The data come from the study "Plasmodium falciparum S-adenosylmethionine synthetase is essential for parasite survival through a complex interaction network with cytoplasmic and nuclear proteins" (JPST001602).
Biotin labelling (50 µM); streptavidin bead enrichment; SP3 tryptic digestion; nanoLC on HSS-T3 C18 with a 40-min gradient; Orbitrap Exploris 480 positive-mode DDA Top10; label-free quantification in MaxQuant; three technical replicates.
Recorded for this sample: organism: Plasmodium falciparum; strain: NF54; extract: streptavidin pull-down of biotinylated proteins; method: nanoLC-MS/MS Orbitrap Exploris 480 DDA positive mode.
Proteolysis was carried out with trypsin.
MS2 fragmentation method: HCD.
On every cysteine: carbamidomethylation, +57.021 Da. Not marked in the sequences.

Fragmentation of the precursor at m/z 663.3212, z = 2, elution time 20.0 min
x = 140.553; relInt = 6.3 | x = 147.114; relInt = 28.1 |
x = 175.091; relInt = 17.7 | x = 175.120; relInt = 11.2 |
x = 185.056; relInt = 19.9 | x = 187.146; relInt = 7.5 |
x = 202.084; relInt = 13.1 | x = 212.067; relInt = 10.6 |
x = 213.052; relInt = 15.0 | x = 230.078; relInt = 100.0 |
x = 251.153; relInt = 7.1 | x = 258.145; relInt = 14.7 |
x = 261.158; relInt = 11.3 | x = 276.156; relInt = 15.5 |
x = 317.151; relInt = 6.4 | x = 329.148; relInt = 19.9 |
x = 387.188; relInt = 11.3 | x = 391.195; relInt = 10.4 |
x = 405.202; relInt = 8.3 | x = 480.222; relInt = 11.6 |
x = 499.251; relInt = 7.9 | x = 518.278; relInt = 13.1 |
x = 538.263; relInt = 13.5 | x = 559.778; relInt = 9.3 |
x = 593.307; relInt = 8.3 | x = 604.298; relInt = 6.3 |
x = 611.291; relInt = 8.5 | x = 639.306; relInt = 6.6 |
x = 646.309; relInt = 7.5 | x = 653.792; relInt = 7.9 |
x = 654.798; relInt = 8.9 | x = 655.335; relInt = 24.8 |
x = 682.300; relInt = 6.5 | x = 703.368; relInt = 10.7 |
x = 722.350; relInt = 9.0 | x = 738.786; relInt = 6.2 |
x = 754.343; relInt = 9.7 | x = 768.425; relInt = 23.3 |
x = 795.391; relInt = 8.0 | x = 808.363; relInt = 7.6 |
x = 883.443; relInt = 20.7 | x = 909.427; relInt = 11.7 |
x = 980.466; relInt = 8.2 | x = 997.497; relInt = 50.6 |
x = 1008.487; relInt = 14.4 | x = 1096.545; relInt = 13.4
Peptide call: DNVNDLHIEEK (firm)
Modifications: none
Formula: C55H88N16O22
Calculated monoisotopic mass: 1324.6259 Da
Matched intensity: 64%
Bond coverage: 9 of 10
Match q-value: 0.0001
Neutral mass: 1324.628 Da
Ion assignments:
147.114  y1
276.156  y2
405.202  y3
518.278  y4
655.335  y5
768.425  y6
883.443  y7
997.497  y8
499.251  y8^2
1096.545  y9
230.078  b2
329.148  b3
808.363  b7
258.145  y2-H2O
387.188  y3-H2O
980.466  y8-NH3
212.067  b2-H2O
213.052  b2-NH3
202.084  a2
654.798  p-NH3^2
480.222  internal-NDLH